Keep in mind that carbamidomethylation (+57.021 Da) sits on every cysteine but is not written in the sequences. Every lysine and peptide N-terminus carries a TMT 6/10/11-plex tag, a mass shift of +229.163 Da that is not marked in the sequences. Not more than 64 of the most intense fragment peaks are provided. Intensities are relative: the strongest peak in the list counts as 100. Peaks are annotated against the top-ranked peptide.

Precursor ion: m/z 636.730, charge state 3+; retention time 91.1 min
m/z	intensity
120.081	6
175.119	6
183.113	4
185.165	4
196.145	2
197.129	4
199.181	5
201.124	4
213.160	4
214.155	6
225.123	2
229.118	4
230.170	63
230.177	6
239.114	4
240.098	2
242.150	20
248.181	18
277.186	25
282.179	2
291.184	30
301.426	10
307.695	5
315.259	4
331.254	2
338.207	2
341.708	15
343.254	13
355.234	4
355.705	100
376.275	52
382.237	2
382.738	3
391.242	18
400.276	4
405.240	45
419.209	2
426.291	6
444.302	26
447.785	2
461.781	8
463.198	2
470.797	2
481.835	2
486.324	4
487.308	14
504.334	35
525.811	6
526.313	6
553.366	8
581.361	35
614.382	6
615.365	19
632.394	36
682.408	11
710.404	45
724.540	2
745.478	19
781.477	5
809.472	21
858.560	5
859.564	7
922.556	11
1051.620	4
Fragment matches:
m/z 185.165: int. VL-28
m/z 201.124: int. EV-28
m/z 213.160: int. VL
m/z 214.155: int. LQ-28
m/z 229.118: int. EV
m/z 230.170: tag ion
m/z 239.114: int. TH
m/z 242.150: int. LQ
m/z 282.179: b3-18^2
m/z 291.184: b3^2
m/z 315.259: a1
m/z 343.254: b1
m/z 355.234: int. LQL
m/z 355.705: b4^2
m/z 376.275: y1
m/z 405.240: b5^2
m/z 426.291: b2-18
m/z 444.302: b2
m/z 461.781: b6^2
m/z 486.324: y2-18
m/z 487.308: y2-17
m/z 504.334: y2
m/z 525.811: b7^2
m/z 526.313: b7^2 iso1
m/z 553.366: a3
m/z 581.361: b3
m/z 614.382: y3-18
m/z 615.365: y3-17
m/z 632.394: y3
m/z 682.408: a4
m/z 710.404: b4
m/z 745.478: y4
m/z 781.477: a5
m/z 809.472: b5
m/z 858.560: y5
m/z 922.556: b6
Proposed sequence: LTHEVLQLIQQK, 99%
Cleavages seen: 11 of 11; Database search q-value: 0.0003; From protein: Hemicentin-1 (Hmcn1, D3YXG0); Protein positions: 152-163; Organism: Mus musculus; Neutral mass: 1907.168 Da; Residues whose order the peaks leave open: none

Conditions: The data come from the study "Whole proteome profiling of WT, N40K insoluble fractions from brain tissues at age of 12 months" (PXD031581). Source organism: Mus musculus. Recorded for this sample: run type: fraction series; material: hippocampus; time: 12 months of age; extract: RIPA-insoluble fraction (8 M urea, 2% SDS); tmt mix: wild type and N40K transgenic; fraction: 32. For digestion, trypsin was used. Setup: Q Exactive HF, HCD.